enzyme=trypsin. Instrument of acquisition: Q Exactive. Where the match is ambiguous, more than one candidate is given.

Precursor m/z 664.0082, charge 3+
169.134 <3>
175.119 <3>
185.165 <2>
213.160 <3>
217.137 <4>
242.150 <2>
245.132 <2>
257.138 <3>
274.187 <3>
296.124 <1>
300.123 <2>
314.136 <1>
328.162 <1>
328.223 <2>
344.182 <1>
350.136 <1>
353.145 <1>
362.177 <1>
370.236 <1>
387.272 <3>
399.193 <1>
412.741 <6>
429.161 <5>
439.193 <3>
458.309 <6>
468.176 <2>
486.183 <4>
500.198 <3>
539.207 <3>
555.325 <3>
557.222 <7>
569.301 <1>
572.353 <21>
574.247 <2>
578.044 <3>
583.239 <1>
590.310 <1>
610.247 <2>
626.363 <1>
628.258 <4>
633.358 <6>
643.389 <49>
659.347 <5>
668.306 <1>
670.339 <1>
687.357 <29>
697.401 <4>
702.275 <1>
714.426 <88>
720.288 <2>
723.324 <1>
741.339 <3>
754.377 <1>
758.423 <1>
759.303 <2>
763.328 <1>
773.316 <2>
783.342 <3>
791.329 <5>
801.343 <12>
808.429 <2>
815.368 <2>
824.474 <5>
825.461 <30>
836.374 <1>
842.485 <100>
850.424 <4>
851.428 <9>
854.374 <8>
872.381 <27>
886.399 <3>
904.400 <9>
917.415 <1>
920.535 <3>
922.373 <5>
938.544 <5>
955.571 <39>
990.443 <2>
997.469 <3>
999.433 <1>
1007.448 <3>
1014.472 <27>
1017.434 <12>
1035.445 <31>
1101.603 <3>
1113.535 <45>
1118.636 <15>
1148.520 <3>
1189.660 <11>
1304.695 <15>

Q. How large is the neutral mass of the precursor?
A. 1989.003 Da [(m/z − 1.00728) × 3].

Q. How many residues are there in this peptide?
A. 19 residues in total.

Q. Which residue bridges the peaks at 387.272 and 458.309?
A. A residue mass of 71.037, that of alanine (A), matches the observed gap of 71.037.

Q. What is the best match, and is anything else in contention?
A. {"LMAGPSEDAYLQAANALVR": "99%"}

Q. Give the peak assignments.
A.
175.119  y1
185.165  int(LV-CO)
213.160  int(LV)
217.137  a2
242.150  int(LQ)
245.132  b2
274.187  y2
296.124  int(PSE-H2O)
314.136  int(PSE)
328.162  int(AANA)
350.136  int(DAY)
387.272  y3
429.161  int(PSED)
458.309  y4
500.198  int(PSEDA)
555.325  y5-NH3
572.353  y5
626.363  y6-NH3
643.389  y6
668.306  b7-H2O
697.401  y7-NH3
714.426  y7
783.342  b8-H2O
801.343  b8
825.461  y8-NH3
842.485  y8
854.374  b9-H2O
872.381  b9
938.544  y9-NH3
955.571  y9
1007.448  a10
1017.434  b10-H2O
1035.445  b10
1101.603  y10-NH3
1118.636  y10
1148.520  b11
1189.660  y11
1304.695  y12